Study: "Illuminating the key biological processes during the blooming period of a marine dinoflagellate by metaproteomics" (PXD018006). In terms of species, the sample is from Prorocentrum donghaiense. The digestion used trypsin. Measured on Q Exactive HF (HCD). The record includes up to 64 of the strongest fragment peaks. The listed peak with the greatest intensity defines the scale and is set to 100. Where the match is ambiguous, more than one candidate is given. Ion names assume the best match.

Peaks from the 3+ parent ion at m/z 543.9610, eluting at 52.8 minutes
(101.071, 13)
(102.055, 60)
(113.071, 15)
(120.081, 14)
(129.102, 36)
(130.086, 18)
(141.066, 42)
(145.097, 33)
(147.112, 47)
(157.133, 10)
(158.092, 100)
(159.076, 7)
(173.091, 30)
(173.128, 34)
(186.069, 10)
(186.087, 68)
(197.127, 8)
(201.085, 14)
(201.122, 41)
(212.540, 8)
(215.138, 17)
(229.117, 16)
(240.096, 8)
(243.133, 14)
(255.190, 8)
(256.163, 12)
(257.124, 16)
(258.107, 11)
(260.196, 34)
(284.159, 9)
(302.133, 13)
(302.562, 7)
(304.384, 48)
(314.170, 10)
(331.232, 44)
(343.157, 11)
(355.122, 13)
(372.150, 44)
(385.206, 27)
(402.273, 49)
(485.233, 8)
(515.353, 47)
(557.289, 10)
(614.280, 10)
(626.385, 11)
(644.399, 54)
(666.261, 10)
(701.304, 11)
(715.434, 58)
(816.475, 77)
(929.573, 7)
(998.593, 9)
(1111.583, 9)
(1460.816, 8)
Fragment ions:
147.112: y1 +K
260.196: y2 +L
331.232: y3 +A
402.273: y4 +A
515.353: y5 +I
644.399: y6 +E
715.434: y7 +A
816.475: y8 +T
929.573: y9 +L
186.087: b2 +NA
257.124: b3 +A
372.150: b4 +D
485.233: b5 +I
614.280: b6 +E
701.304: b7 +S
129.102: y1-H2O
130.086: y1-NH3
626.385: y6-H2O
998.593: y10-H2O
240.096: b3-NH3
355.122: b4-NH3
158.092: a2
145.097: int(TA-CO)
173.091: int(TA)
173.128: int(SL-CO)
197.127: int(LT-H2O)
201.085: int(AE)
201.122: int(SL)
215.138: int(LT)
229.117: int(DI)
243.133: int(IE)
256.163: int(IAA)
258.107: int(AAD)
302.133: int(TAE)
314.170: int(AEI)
385.206: int(AEIA)
102.055: imm E
Putative peptide: NAADIESLTAEIAALK (0.99)
Chemical formula: C70H120N18O26
Theoretical neutral mass: 1628.8621 Da
Intensity explained: 82%
Backbone bonds with an ion: 14 of 15
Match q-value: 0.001
From protein: Uncharacterized protein (PCOR1329_LOCUS36823, A0ABN9T960)